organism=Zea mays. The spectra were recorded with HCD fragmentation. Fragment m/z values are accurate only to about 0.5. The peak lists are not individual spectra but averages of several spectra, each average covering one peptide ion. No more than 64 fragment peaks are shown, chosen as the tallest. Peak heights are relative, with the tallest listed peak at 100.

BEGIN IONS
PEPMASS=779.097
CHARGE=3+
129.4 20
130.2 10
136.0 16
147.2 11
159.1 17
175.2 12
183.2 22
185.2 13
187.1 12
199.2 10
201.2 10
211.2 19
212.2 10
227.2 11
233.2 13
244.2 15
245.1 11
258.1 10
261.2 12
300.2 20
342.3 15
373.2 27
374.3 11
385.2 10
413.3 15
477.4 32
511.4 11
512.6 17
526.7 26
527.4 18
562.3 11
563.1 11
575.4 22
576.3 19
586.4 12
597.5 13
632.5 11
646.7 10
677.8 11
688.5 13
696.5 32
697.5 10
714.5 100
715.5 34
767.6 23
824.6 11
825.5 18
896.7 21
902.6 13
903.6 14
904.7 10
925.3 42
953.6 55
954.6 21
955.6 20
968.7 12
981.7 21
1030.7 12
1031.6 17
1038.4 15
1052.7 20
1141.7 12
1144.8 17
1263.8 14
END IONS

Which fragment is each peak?
m/z 147.2: y1
m/z 373.2: y3
m/z 714.5: y6
m/z 955.6: y8
m/z 1141.7: y10
m/z 597.5: b5
m/z 696.5: b6
m/z 767.6: b7
m/z 953.6: b9
m/z 477.4: b9^2
m/z 1052.7: b10
m/z 1030.7: b20^2
m/z 824.6: y7-18
m/z 825.5: y7-17
m/z 1263.8: b13-18
m/z 632.5: b13-18^2
m/z 896.7: b8 or y18-18^2
m/z 715.5: y6 iso1
m/z 954.6: b9 iso1

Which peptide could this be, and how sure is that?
{"RQLQAVAEGVAASVLQPPFPEK": "99%"}

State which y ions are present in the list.
y1, y3, y6, y8 and y10.

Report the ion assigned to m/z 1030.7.
m/z 1030.7 represents b20^2, namely the first 20 residues (RQLQAVAEGVAASVLQPPFP), charge 2+.

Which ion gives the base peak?
The ion y6 gives the peak at m/z 714.5; it corresponds to the last 6 residues (PPFPEK), charge 1+.

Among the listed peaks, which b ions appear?
b5, b6, b7, b9, b10 and b20.